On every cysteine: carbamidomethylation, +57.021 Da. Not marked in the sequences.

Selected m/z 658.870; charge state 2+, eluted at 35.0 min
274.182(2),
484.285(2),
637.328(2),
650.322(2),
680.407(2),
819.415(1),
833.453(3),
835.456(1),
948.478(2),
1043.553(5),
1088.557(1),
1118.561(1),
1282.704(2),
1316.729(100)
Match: VLRDPVYAEVR, 0.90
Mods: none
Theoretical neutral mass: 1315.7248 Da
Explained intensity: 94%
Cleavages seen: 4 of 10
Measured neutral mass: 1315.725 Da
Order not shown by the fragments: V1-R3, P5-V6, Y7-E9, V10-R11
Annotation:
274.182(2) [y2],
484.285(2) [b4],
637.328(2) [y5],
650.322(2) [none],
680.407(2) [b6],
819.415(1) [none],
833.453(3) [y7],
835.456(1) [none],
948.478(2) [y8],
1043.553(5) [b9],
1088.557(1) [none],
1118.561(1) [none],
1282.704(2) [none],
1316.729(100) [parent]

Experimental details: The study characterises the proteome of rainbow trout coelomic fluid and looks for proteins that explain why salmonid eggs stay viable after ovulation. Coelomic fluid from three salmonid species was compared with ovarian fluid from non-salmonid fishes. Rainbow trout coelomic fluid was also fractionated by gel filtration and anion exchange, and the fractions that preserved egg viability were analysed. The proteins had been digested by trypsin. Spectra were acquired on timsTOF Pro.